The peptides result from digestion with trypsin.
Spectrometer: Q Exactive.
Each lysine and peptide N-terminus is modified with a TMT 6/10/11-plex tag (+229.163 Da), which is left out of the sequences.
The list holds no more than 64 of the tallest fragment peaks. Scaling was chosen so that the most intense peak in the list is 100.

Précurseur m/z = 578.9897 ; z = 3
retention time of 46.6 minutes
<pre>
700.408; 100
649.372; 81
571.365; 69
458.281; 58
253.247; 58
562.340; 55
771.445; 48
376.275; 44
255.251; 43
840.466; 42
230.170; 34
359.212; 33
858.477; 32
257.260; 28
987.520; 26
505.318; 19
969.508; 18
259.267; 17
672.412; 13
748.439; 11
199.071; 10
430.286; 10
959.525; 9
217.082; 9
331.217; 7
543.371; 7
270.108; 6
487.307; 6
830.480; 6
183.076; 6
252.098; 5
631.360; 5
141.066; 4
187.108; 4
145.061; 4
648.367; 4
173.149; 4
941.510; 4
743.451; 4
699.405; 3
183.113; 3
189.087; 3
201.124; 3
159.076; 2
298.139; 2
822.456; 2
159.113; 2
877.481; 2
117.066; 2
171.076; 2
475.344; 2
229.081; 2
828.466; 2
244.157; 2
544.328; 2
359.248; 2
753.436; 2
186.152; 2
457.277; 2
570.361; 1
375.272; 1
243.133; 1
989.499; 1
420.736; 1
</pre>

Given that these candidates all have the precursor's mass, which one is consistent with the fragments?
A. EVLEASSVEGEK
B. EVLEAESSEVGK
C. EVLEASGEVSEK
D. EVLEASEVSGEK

EVLEASEVSGEK, labeled D.

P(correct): 0.99
Identified fragments:
376.28	y1
505.32	y2
562.34	y3
649.37	y4
748.44	y5
877.48	y6
359.21	b1
458.28	b2
571.37	b3
700.41	b4
771.45	b5
858.48	b6
987.52	b7
359.25	y1-NH3
487.31	y2-H2O
244.16	y2-H2O²⁺
544.33	y3-H2O
631.36	y4-H2O
753.44	b5-H2O
840.47	b6-H2O
969.51	b7-H2O
331.22	a1
430.29	a2
543.37	a3
672.41	a4
743.45	a5
830.48	a6
959.53	a7
117.07	int. SG-CO
141.07	int. AS-H2O
145.06	int. SG
159.08	int. AS
159.11	int. VS-CO
187.11	int. VS
189.09	int. SE-CO
199.07	int. SE-H2O
217.08	int. SE
243.13	int. LE
230.17	tag ion